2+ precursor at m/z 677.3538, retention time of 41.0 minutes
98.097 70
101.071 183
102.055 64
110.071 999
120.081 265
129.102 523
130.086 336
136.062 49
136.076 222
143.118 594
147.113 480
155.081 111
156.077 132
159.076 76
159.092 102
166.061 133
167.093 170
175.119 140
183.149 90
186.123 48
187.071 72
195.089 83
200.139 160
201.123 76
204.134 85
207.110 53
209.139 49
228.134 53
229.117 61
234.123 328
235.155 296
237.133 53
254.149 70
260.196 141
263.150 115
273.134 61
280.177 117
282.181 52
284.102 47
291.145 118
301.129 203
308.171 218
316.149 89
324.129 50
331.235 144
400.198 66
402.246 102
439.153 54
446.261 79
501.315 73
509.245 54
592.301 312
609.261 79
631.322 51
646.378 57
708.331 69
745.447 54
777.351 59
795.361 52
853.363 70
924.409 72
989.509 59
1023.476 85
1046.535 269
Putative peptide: (+57.02)-LHGEDVSLDALK, favoured
Explained peaks: 110.071 -> immonium H; 143.118 -> a1; 129.102 -> y1-18; 147.113 -> y1; 130.086 -> y1-17; 592.301 -> y11^2+; 1046.535 -> y10; 308.171 -> b2; 167.093 -> internal HG-28; 331.235 -> y3; 260.196 -> y2; 280.177 -> a2; 316.149 -> internal SLD; 1023.476 -> b9; 195.089 -> internal HG; 609.261 -> b5; 446.261 -> y4; 159.076 -> internal GE-28; 201.123 -> internal SL; 187.071 -> internal GE; 708.331 -> b6; 102.055 -> immonium E; 229.117 -> internal LD; 989.509 -> y9; 777.351 -> b7-18; 646.378 -> y6; 745.447 -> y7; 439.153 -> internal HGED; 795.361 -> b7; 324.129 -> internal HGE

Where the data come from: Taxonomy: Escherichia coli. The proteins had been digested by trypsin. Data were collected with HCD fragmentation on Q Exactive.